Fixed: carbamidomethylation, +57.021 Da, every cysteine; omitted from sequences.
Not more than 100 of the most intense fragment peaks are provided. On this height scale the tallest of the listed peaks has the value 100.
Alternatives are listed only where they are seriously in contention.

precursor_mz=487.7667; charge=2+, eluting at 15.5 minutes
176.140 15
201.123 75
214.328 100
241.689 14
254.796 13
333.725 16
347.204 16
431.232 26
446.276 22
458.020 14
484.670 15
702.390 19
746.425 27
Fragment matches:
347.204 y3 +TAR
446.276 y4 +V
746.425 y7 +GDK
201.123 a2
Best match: DLGDKVTAR 0.90
Chemical formula: C40H71N13O15 | Explained intensity: 38% | Backbone bonds with an ion: 3 of 8 | Protein's organism: Mycobacterium tuberculosis

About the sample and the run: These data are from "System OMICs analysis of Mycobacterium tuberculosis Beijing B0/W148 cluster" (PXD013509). This one is from Mycobacterium tuberculosis. Cells grown statically in Middlebrook 7H9 with OADC, bead-beating lysis, SDS/DTT, 1D SDS-PAGE, in-gel trypsin digestion (fractionated or total load), C18 cleanup; nano-LC C18 with Q Exactive HF, data-dependent top-25 HCD. Sample conditions: material: cells; medium: Middlebrook 7H9 with OADC; extract: whole-cell lysate, in-gel trypsin digest. Proteins were subjected to digestion with trypsin.